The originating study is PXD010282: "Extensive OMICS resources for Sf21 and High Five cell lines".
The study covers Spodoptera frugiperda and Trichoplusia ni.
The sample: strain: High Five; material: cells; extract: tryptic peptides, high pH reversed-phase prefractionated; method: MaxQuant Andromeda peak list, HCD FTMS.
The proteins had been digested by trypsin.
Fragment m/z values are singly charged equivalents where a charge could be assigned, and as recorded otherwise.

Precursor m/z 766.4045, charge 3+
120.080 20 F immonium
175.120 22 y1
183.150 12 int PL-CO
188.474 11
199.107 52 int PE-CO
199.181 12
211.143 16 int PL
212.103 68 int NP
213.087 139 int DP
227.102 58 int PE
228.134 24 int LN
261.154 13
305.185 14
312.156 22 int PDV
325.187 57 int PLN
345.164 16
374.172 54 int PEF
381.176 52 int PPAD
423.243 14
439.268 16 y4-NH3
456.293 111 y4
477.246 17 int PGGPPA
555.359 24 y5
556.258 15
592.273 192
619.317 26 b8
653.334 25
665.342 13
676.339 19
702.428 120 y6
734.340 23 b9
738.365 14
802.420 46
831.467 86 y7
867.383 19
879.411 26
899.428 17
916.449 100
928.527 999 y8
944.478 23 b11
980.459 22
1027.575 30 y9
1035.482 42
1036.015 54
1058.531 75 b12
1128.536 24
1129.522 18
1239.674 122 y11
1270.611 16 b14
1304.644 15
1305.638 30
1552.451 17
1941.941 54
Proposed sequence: AAPGGPPADPLNPDVPEFVPLAR - 99%
Mods: none
Calculated mass: 2296.1852 Da
Matched intensity: 73%
Backbone bonds with an ion: 11 of 22
Taxon: Trichoplusia ni
Observed mass: 2296.192 Da
Residues the ladder does not order: A1-A8, P10-L11, P13-D14, P20-A22